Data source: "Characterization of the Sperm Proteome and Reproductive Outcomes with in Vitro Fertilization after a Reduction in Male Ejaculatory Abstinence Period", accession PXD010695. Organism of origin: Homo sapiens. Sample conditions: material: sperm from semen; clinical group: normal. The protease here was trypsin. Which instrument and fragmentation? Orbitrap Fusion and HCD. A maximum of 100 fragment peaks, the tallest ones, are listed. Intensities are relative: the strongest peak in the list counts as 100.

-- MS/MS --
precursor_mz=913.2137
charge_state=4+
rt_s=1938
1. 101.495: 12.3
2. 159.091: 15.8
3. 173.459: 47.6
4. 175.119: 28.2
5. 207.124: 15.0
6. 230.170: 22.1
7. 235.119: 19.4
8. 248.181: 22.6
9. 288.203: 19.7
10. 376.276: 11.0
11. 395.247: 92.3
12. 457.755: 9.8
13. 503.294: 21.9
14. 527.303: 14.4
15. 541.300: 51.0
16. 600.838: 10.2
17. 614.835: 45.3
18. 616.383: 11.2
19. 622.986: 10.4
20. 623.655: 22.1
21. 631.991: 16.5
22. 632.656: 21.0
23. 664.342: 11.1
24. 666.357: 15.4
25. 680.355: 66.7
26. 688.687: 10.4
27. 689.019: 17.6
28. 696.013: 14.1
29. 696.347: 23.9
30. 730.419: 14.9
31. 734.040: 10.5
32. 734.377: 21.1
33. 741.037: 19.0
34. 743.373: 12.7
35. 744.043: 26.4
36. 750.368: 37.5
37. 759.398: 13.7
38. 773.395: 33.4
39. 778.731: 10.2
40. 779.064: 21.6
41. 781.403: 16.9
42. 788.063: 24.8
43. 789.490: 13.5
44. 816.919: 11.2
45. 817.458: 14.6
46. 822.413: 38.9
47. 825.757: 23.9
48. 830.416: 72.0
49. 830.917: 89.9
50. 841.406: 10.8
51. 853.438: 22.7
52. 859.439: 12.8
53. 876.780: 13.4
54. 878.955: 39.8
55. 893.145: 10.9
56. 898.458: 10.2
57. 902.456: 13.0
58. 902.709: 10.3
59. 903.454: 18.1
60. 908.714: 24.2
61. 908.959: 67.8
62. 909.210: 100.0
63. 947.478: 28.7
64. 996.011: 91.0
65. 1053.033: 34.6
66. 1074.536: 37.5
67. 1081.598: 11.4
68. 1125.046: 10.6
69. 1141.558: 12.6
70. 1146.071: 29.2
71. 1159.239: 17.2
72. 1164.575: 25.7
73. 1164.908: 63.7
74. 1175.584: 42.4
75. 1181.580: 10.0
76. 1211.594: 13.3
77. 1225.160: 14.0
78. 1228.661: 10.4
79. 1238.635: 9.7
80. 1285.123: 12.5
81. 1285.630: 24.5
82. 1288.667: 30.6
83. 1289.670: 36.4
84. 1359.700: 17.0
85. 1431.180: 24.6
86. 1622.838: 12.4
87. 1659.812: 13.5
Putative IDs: no peptide assigned
Precursor neutral mass: 3648.826 Da